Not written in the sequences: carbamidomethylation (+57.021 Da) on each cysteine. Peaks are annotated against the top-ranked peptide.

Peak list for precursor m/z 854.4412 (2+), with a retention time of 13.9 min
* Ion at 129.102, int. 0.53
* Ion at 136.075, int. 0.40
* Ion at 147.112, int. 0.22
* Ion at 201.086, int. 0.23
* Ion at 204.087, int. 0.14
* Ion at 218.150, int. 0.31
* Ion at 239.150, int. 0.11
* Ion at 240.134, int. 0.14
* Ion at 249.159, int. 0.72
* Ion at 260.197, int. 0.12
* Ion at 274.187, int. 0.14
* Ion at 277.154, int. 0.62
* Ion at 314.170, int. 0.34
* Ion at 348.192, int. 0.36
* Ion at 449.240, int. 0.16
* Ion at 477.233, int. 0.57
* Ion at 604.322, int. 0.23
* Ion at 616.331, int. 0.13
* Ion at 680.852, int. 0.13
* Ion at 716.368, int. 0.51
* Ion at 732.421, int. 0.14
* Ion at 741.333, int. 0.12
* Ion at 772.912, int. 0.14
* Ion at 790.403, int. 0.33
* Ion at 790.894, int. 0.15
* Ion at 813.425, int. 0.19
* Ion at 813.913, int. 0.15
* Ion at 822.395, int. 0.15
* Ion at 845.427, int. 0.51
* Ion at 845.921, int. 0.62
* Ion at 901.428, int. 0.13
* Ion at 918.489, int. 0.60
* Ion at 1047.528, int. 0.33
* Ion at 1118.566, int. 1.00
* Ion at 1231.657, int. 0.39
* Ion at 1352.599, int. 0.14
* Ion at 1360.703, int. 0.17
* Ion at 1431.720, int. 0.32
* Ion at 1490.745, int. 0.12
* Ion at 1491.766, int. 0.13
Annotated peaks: y1 +K = 147.112, y2 +A = 218.150, y5 +KEE = 604.322, y6 +K = 732.421, y8 +GE = 918.489, y9 +E = 1047.528, y10 +A = 1118.566, y11 +I = 1231.657, y11 2+ = 616.331, y12 +E = 1360.703, y12 2+ = 680.852, y13 +A = 1431.720, y13 2+ = 716.368, y14 2+ +L = 772.912, b2 +YL = 277.154, b3 +A = 348.192, b4 +E = 477.233, b7 +IAE = 790.403, b13 = 1490.745, y1-H2O = 129.102, a2 = 249.159, a4 = 449.240, parent-H2O 2+ = 845.427, parent-NH3 2+ = 845.921, AE internal = 201.086, LAE internal = 314.170, immonium Y = 136.075
Candidate peptides:
#1 YLAEIAEGEKKEEAK 0.99
Modifications: none | Elemental formula: C75H122N18O27 | Precursor mass error: -2.8 ppm | Cleavages seen: 11 of 14 | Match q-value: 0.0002 | Residues whose order the peaks leave open: G8-E9, K11-E13

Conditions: The protease here was trypsin. Fragmentation | HCD.